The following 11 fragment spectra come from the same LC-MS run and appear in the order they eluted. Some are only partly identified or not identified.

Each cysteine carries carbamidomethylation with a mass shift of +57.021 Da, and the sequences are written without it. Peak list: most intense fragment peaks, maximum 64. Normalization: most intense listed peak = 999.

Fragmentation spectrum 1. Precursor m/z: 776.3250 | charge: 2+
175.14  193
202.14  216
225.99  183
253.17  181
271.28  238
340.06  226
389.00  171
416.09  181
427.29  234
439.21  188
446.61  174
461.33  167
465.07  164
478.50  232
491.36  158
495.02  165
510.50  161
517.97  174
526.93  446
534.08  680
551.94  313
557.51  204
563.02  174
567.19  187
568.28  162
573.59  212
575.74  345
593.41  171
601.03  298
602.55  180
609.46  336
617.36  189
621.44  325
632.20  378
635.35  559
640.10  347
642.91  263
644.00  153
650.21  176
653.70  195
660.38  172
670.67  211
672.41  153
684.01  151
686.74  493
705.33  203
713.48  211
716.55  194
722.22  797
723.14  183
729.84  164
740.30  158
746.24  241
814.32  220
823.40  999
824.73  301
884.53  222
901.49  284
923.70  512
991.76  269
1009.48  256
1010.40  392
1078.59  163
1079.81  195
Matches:
* SSSNS[Phospho]SVTSTGQSSR (30%)
* SSS[Phospho]NSSVTSTGQSSR (30%)
* S[Phospho]SSNSSVTSTGQSSR (20%)
* SS[Phospho]SNSSVTSTGQSSR (10%)
Same sequence; the site is what is uncertain.
Identified fragments for the first candidate: {"y5": 534.08, "y6": 635.35, "y7": 722.22, "y8": 823.40, "y10": 1009.48, "y6-H2O": 617.36, "y7-NH3": 705.33, "y11-H3PO4": 1078.59, "y1 or b2": 175.14, "y7 isotope": 723.14}

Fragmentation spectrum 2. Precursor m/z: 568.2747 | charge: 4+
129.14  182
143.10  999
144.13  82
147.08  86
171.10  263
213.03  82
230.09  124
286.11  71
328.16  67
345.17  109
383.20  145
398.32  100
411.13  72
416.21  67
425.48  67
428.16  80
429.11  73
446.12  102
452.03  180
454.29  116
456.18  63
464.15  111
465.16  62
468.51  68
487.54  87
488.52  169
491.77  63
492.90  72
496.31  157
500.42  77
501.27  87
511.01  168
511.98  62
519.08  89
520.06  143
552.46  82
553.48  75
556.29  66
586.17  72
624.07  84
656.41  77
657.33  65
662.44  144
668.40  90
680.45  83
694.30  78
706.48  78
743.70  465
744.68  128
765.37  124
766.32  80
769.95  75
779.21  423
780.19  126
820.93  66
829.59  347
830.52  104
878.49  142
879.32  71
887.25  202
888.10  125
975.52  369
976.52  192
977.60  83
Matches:
* AVDNDTAGS[Phospho]AGKKPLATESTEK (85%)
* AVDNDT[Phospho]AGSAGKKPLATESTEK (15%)
Same sequence; the site is what is uncertain.
Identified fragments for the first candidate: {"y1": 147.08, "y4": 464.15, "y6": 694.30, "y7": 765.37, "y8": 878.49, "y9": 975.52, "y9 2+": 488.52, "y13 2+": 680.45, "y19 3+": 662.44, "b2": 171.10, "b3": 286.11, "y1-H2O": 129.14, "y15-H3PO4 2+": 743.70, "y16-H3PO4 2+": 779.21, "y17-H3PO4 2+": 829.59, "y18-H3PO4 2+": 887.25, "a2": 143.10, "b4-NH3 or y7 2+": 383.20, "y10 2+ or y16 3+": 552.46, "y7 isotope": 766.32, "y8 isotope": 879.32, "y9 isotope": 976.52}

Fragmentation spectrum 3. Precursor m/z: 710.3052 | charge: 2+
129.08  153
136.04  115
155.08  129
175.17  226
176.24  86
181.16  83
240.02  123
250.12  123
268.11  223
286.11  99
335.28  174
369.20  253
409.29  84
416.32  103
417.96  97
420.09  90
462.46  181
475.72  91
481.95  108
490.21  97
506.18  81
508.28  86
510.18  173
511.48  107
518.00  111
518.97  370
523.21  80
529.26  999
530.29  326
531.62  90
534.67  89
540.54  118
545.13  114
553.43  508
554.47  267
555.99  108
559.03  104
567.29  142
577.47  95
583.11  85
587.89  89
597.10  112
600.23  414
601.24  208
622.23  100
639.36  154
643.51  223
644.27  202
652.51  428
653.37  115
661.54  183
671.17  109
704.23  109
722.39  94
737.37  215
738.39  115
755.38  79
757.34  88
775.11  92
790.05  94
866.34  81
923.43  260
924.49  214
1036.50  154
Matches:
* ESS[Phospho]IGEHAPGAER (75%)
* ES[Phospho]SIGEHAPGAER (25%)
Same sequence; the site is what is uncertain.
Identified fragments for the first candidate: {"y1": 175.17, "y5": 529.26, "y6": 600.23, "y7": 737.37, "y7 2+": 369.20, "y8": 866.34, "y9": 923.43, "y9 2+": 462.46, "y10": 1036.50, "y10 2+": 518.97, "y11-H3PO4 2+": 553.43, "b3-H3PO4": 286.11, "b7-H3PO4": 722.39, "precursor-H3PO4 2+": 661.54, "y5 isotope": 530.29, "y6 isotope": 601.24, "y7 isotope": 738.39}

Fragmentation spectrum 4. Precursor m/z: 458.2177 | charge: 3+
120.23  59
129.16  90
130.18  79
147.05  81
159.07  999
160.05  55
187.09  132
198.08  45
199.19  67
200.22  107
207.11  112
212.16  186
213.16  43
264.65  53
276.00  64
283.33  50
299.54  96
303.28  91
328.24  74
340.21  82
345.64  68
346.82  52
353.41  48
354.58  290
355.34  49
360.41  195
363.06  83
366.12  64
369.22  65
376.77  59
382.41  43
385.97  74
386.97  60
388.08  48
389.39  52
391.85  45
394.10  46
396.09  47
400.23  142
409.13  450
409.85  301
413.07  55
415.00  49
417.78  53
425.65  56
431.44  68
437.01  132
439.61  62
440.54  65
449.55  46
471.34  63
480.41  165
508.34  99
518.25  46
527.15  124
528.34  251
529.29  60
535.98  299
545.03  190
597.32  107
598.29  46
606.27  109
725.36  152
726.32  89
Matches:
* SVESFQS[Phospho]PQRK (98%)
Identified fragments: {"y1": 147.05, "y2": 303.28, "y4": 528.34, "b2": 187.09, "b9 2+": 535.98, "y1-H2O": 129.16, "y5-H3PO4": 597.32, "y6-H3PO4": 725.36, "y7-H3PO4 2+": 437.01, "y8-H3PO4 2+": 480.41, "y9-H3PO4 2+": 545.03, "a2": 159.07, "Imm-F": 120.23, "y5-H3PO4 isotope": 598.29, "y6-H3PO4 isotope": 726.32}

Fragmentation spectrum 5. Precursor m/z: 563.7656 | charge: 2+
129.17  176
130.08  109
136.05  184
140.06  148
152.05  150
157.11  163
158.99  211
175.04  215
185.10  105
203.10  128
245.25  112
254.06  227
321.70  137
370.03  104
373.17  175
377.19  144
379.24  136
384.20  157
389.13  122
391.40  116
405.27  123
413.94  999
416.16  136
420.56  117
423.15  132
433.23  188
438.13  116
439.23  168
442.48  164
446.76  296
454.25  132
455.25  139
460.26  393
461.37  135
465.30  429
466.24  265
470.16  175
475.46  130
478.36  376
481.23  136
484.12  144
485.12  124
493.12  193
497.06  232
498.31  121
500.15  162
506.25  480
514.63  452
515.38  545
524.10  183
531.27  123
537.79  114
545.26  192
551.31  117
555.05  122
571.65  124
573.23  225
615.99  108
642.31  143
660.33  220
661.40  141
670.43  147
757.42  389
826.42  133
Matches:
* TTS[Phospho]PSLSPTR (95%)
Identified fragments: {"y3": 373.17, "y4": 460.26, "y5": 573.23, "y6": 660.33, "y7": 757.42, "y7 2+": 379.24, "b2": 203.10, "b3": 370.03, "y1-H2O": 157.11, "y6-H2O": 642.31, "y8-H3PO4": 826.42, "y8-H3PO4 2+": 413.94, "b2-H2O": 185.10, "y1 or a2": 175.04, "precursor-H3PO4 2+": 514.63, "y4 isotope": 461.37}

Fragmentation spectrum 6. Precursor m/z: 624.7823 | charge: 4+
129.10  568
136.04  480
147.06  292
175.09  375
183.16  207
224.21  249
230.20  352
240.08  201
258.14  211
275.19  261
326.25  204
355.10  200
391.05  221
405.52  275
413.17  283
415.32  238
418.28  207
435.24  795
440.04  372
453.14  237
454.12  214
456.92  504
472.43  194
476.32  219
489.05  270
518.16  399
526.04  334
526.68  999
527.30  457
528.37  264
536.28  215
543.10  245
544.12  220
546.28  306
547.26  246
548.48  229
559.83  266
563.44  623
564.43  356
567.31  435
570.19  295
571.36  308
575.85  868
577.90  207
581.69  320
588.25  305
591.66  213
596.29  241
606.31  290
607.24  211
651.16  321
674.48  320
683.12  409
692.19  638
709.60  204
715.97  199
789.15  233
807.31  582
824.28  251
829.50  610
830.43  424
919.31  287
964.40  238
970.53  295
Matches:
* GGQT[Phospho]KSDTDKYHQYDEQFIR (30%)
* GGQTKS[Phospho]DTDKYHQYDEQFIR (30%)
* GGQTKSDT[Phospho]DKYHQYDEQFIR (20%)
* GGQTKSDTDKY[Phospho]HQYDEQFIR (15%)
Same sequence; the site is what is uncertain.
Identified fragments for the first candidate: {"y1": 175.09, "y3": 435.24, "y4": 563.44, "y5": 692.19, "y6": 807.31, "y7": 970.53, "y13 3+": 581.69, "y3-NH3": 418.28, "b4-H3PO4": 326.25, "Imm-Y": 136.04}

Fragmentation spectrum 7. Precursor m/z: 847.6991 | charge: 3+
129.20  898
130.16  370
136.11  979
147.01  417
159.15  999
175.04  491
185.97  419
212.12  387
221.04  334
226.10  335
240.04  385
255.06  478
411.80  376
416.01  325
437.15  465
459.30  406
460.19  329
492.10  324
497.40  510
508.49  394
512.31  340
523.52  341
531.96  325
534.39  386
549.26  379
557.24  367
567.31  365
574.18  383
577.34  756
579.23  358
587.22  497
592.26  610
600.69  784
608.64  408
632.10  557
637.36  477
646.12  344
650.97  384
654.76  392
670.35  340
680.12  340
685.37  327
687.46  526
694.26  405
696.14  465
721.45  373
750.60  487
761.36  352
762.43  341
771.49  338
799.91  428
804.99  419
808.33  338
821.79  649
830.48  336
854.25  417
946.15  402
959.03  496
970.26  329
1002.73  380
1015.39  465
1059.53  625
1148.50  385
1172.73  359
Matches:
* KGS[Phospho]IIGDNQQTTANSSDS[Phospho]PTMTK (70%)
* KGSIIGDNQQTTANSS[Phospho]DS[Phospho]PTMTK (5%)
* KGSIIGDNQQTTANS[Phospho]SDS[Phospho]PTMTK (5%)
* other (20%)
Same sequence; the site is what is uncertain.
Identified fragments for the first candidate: {"y1": 147.01, "y5": 577.34, "y8": 946.15, "b2": 185.97, "b5": 579.23, "y7-H3PO4": 761.36, "b3-H3PO4": 255.06}

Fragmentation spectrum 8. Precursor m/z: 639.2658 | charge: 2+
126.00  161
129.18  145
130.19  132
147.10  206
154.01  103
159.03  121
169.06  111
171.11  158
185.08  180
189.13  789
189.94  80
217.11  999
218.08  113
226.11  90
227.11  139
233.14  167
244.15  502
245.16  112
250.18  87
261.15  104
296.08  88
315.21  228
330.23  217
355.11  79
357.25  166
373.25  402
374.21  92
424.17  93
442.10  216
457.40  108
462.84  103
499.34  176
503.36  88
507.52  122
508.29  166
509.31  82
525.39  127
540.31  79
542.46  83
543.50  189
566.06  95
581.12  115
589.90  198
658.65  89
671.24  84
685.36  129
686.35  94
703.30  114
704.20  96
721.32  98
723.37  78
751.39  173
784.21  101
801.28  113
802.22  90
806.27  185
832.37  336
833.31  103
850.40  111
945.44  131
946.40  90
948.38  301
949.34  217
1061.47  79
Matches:
* SEIFCTS[Phospho]PEK (98%)
Identified fragments: {"y1": 147.10, "y3": 373.25, "y4": 540.31, "y6": 801.28, "y7": 948.38, "y8": 1061.47, "b2": 217.11, "b3": 330.23, "y1-H2O": 129.18, "y3-H2O": 355.11, "y6-H3PO4": 703.30, "y7-H3PO4": 850.40, "a2": 189.13, "y3 isotope": 374.21, "y7 isotope": 949.34}

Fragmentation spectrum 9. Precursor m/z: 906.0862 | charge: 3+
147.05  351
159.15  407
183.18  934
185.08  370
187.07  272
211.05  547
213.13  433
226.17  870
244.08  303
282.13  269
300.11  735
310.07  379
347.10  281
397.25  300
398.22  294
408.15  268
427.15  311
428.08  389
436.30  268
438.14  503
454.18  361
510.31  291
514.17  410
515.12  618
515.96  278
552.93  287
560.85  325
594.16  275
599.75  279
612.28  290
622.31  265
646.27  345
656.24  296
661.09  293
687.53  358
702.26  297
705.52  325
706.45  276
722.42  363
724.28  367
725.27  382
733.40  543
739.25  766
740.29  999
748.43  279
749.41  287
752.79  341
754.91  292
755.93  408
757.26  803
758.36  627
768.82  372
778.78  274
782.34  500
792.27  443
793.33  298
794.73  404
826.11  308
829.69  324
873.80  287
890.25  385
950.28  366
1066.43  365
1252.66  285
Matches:
* QDSNSPQPIVSPDSSSSLSSTTS[Phospho]SLK (30%)
* QDSNSPQPIVSPDSSSSLSSTT[Phospho]SSLK (20%)
* QDSNSPQPIVSPDSSSSLSS[Phospho]TTSSLK (15%)
* QDSNSPQPIVSPDSSSSLSST[Phospho]TSSLK (15%)
* other (20%)
Same sequence; the site is what is uncertain.
Identified fragments for the first candidate: {"y1": 147.05, "y3": 347.10, "y4": 514.17, "y8": 890.25, "y15 2+": 782.34, "y16 2+": 826.11, "b2": 244.08, "b7": 757.26, "b10": 1066.43, "y8-H3PO4": 792.27, "b6-NH3": 612.28, "precursor-H3PO4 3+": 873.80}

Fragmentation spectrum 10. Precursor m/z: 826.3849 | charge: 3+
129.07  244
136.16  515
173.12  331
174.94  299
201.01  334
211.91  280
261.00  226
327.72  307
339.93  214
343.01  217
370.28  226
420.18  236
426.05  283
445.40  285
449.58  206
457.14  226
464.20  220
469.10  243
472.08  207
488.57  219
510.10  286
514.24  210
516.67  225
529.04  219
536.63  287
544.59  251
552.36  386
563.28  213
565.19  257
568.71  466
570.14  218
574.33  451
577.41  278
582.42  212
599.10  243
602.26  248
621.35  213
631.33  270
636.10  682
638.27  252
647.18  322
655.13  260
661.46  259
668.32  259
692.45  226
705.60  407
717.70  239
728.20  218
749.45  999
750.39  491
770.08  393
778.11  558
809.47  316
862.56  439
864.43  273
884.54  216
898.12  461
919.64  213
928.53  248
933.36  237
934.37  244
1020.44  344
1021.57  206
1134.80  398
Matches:
* TVQS[Phospho]PM[Oxidation]GAQPSYNSAIIENAFR (90%)
Identified fragments: {"y1": 174.94, "y5": 636.10, "y6": 749.45, "y7": 862.56, "y8": 933.36, "y9": 1020.44, "b2": 201.01, "a2": 173.12, "Imm-Y": 136.16, "y6 isotope": 750.39, "y9 isotope": 1021.57}

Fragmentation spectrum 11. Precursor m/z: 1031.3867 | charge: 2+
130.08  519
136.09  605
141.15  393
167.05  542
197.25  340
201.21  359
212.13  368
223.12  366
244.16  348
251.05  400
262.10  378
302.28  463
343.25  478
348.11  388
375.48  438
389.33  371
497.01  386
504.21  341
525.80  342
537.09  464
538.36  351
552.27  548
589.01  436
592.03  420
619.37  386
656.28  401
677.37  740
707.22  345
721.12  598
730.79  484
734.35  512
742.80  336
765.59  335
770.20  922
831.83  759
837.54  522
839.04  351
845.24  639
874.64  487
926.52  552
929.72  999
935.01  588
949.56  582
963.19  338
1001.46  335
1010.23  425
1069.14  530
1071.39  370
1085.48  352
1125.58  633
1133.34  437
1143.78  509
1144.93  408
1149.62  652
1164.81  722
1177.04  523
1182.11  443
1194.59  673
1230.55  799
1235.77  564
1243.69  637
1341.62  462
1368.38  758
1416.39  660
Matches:
* ASADDYFS[Phospho]DFEDDELDK (65%)
* AS[Phospho]ADDYFSDFEDDELDK (25%)
* ASADDY[Phospho]FSDFEDDELDK (5%)
Same sequence; the site is what is uncertain.
Identified fragments for the first candidate: {"y2": 262.10, "y4": 504.21, "y5": 619.37, "y6": 734.35, "y8": 1010.23, "y9": 1125.58, "b7": 770.20, "y10-H3PO4": 1194.59, "y11-H3PO4": 1341.62, "b2-H2O": 141.15, "b3-H2O": 212.13, "b11-H3PO4": 1230.55, "Imm-Y": 136.09}

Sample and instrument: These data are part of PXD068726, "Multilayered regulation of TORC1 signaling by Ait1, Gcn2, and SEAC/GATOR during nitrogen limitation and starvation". Sample source (organism): Saccharomyces cerevisiae. The study examines how the TORC1 regulators Ait1, Gcn2 and SEAC/GATOR tune TORC1 signalling in budding yeast as cells shift from glutamine to proline medium and then to complete nitrogen starvation. Phosphoproteomics, with total protein measured from the enrichment flow-through, is compared across mutant strains and nitrogen conditions. The protease here was trypsin. The peptides were measured on Orbitrap Fusion Lumos. Fragment masses are of low resolution, good to about 0.5 m/z.